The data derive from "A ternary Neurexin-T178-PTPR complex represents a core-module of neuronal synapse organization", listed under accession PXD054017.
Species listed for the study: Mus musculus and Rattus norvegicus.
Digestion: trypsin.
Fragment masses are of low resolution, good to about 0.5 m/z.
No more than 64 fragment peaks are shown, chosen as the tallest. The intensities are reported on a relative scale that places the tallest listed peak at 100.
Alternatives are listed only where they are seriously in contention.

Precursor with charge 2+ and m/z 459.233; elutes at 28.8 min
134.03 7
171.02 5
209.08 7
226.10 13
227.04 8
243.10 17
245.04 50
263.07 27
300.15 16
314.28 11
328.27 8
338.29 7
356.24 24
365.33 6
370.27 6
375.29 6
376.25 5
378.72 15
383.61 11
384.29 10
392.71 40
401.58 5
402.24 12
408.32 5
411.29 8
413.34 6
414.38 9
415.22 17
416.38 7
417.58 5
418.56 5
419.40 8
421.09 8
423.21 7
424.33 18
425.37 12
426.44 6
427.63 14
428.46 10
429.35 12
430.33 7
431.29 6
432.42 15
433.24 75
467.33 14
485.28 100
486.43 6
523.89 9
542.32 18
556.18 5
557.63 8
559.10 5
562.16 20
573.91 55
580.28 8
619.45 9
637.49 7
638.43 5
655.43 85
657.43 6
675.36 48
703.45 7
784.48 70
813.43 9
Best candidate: NKLEGLED - high, 99%
Mods: none; Theoretical neutral mass: 916.4502 Da; Explained intensity: 57%; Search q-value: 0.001; Observed mass: 916.451 Da
Annotated peaks:
134.03 7 y(1)
171.02 5 ?
209.08 7 ?
226.10 13 b(2)-NH3
227.04 8 ?
243.10 17 b(2)
245.04 50 ?
263.07 27 y(2)
300.15 16 ?
314.28 11 ?
328.27 8 a(3)
338.29 7 b(3)-H2O
356.24 24 b(3)
365.33 6 ?
370.27 6 ?
375.29 6 ?
376.25 5 ?
378.72 15 ?
383.61 11 ?
384.29 10 ?
392.71 40 b(7) 2+
401.58 5 ?
402.24 12 y(7) 2+
408.32 5 ?
411.29 8 ?
413.34 6 ?
414.38 9 ?
415.22 17 y(4)-H2O
416.38 7 ?
417.58 5 ?
418.56 5 ?
419.40 8 ?
421.09 8 ?
423.21 7 ?
424.33 18 ?
425.37 12 ?
426.44 6 ?
427.63 14 ?
428.46 10 ?
429.35 12 ?
430.33 7 ?
431.29 6 ?
432.42 15 ?
433.24 75 y(4)
467.33 14 b(4)-H2O
485.28 100 b(4)
486.43 6 b(4) isotope
523.89 9 ?
542.32 18 b(5)
556.18 5 ?
557.63 8 ?
559.10 5 ?
562.16 20 y(5)
573.91 55 ?
580.28 8 ?
619.45 9 ?
637.49 7 b(6)-H2O
638.43 5 ?
655.43 85 b(6)
657.43 6 ?
675.36 48 y(6)
703.45 7 ?
784.48 70 b(7)
813.43 9 ?